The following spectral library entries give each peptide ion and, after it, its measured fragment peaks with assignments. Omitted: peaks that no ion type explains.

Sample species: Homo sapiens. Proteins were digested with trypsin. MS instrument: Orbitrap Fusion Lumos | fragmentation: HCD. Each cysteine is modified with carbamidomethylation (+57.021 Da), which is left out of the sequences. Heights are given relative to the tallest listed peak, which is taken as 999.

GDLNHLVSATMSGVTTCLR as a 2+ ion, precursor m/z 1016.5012
BEGIN PEAKS
175.12; 71 = y1
223.16; 42 = int HL-CO
251.15; 63 = int HL
252.11; 28 = int NH
268.13; 31 = b3-H2O
350.22; 36 = int HLV
365.19; 84 = int LNH
431.21; 29 = y3-NH3
448.23; 27 = y3
478.28; 31 = int LNHL
509.25; 280 = a5
520.21; 50 = b5-NH3
537.24; 357 = b5
549.28; 31 = y4
622.33; 200 = a6
632.32; 25 = b6-H2O
633.30; 100 = b6-NH3
650.33; 479 = b6
721.40; 55 = a7
749.39; 242 = b7
806.42; 65 = y7
816.91; 87 = y15++
836.43; 41 = b8
889.45; 31 = b9-H2O
893.45; 148 = y8
907.46; 64 = b9
1007.49; 53 = parent-H2O++
1007.99; 125 = parent-NH3++
1024.49; 133 = y9
1125.54; 261 = y10
1196.57; 231 = y11
1265.60; 60 = b13-H2O
1283.61; 996 = b13
1364.66; 43 = b14-H2O
1382.67; 999 = b14
1495.76; 434 = y14
1632.82; 47 = y15
END PEAKS
Assignment confidence: 0.99